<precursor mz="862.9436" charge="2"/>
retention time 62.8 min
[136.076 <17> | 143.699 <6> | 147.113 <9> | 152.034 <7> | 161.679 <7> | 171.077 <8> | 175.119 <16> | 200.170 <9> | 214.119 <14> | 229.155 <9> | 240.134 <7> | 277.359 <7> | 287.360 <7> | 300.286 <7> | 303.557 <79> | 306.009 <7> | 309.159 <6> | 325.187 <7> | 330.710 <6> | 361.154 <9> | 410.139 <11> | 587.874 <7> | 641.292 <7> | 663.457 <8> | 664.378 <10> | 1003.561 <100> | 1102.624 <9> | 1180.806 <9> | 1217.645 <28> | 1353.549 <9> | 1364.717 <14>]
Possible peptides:
* VNM(ox)FDVPLEVQYVR (99%)
Chemical formula: C78H121N19O23S
Calculated monoisotopic mass: 1723.8603 Da
Intensity explained: 50%
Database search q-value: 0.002
Neutral mass: 1723.873 Da
Fragment matches: {"Y immonium": 136.076, "y1": 175.119, "b2": 214.119, "b3": 361.154, "int(M(ox)FD)": 410.139, "y5": 664.378, "y8": 1003.561, "y9": 1102.624, "y10": 1217.645, "y11": 1364.717}

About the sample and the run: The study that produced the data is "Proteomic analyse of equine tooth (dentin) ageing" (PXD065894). The biological material was derived from Equus caballus. The protein sample was treated with trypsin for digestion. Source instrument: Q Exactive HF.